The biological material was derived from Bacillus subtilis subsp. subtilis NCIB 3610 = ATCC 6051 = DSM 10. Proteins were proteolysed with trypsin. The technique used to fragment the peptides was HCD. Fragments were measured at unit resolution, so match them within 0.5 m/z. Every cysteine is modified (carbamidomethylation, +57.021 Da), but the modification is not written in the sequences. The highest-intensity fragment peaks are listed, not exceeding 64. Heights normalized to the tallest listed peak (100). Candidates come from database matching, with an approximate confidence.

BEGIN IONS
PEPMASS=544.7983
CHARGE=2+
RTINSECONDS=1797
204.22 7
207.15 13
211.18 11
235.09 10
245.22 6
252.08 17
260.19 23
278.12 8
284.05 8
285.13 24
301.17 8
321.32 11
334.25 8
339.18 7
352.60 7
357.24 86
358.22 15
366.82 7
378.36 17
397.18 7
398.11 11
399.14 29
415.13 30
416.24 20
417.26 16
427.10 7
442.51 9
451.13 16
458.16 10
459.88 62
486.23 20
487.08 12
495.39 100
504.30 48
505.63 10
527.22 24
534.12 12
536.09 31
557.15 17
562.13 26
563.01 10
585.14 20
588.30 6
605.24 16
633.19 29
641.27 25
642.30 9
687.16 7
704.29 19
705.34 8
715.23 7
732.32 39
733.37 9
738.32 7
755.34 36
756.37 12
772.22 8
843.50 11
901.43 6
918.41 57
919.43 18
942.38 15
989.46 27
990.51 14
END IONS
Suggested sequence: VAYNHFPLK 0.99
Measured neutral mass: 1087.582 Da
Order taken from the database: none
Matched peaks: y2 260.19; y5²⁺ 321.32; b3 334.25; y3-H2O 339.18; y3 357.24; y3 13C 358.22; b6²⁺ 366.82; y6²⁺ 378.36; y7²⁺ 459.88; y8²⁺ 495.39; y4 504.30; parent-H2O²⁺ 536.09; b5 585.14; y5 641.27; y5 13C 642.30; a6 704.29; b6-NH3 715.23; b6 732.32; b6 13C 733.37; y6-NH3 738.32; y6 755.34; y6 13C 756.37; y7-NH3 901.43; y7 918.41; y7 13C 919.43; b8 942.38; y8 989.46; y8 13C 990.51